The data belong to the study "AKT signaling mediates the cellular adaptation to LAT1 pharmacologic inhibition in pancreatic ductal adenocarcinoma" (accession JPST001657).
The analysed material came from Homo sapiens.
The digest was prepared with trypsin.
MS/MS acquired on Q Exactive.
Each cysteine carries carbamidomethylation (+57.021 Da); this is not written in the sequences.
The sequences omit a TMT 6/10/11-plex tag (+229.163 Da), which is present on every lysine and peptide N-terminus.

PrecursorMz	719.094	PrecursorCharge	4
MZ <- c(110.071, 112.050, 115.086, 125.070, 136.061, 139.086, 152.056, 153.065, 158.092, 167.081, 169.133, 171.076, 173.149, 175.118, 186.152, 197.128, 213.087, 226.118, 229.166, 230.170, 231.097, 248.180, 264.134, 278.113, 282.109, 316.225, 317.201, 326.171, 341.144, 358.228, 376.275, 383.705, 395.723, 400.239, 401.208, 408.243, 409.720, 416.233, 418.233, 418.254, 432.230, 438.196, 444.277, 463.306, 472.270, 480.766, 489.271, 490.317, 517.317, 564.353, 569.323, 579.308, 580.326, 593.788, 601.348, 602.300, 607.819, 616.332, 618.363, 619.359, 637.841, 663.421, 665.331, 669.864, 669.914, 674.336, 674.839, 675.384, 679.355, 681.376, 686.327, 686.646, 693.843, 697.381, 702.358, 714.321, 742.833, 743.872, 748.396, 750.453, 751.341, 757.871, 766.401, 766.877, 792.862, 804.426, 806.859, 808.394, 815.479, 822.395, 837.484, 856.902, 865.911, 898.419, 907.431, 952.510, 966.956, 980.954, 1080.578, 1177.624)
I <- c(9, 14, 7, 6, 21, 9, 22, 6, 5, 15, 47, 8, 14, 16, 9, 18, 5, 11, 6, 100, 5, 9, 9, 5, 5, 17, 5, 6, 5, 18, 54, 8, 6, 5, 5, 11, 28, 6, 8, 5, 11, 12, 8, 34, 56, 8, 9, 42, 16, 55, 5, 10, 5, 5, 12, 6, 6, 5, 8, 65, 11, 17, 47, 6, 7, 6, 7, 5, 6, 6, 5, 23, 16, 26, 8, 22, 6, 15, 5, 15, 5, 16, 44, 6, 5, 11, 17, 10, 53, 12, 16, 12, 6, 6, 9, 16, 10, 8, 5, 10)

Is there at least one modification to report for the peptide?
Yes. Modification(s): phosphorylation on S9.

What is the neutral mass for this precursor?
The m/z less the proton mass (1.00728), all multiplied by 4, is 2872.347 Da.

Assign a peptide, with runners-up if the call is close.
STVTGERQS(+79.97)GDGQESTEPVENK 99%

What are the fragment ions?
376.275 y1 | 490.317 y2 | 619.359 y3 | 815.479 y5 | 408.243 y5^2+ | 317.201 b1 | 517.317 b3 | 618.363 b4 | 675.384 b5 | 804.426 b6 | 480.766 b7^2+ | 714.321 b11^2+ | 742.833 b12^2+ | 806.859 b13^2+ | 601.348 y3-18 | 400.239 b2-18 | 579.308 b9-98^2+ | 607.819 b10-98^2+ | 665.331 b11-98^2+ | 693.843 b12-98^2+ | 757.871 b13-98^2+ | 822.395 b14-98^2+ | 865.911 b15-98^2+ | 980.954 b17-98^2+ | 326.171 int. EPV | 230.170 intact tag

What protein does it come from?
Protein CASC3 (CASC3, O15234), residues 140 to 161.

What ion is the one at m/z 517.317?
m/z 517.317, ion b3, the first 3 residues (STV), charge 1+.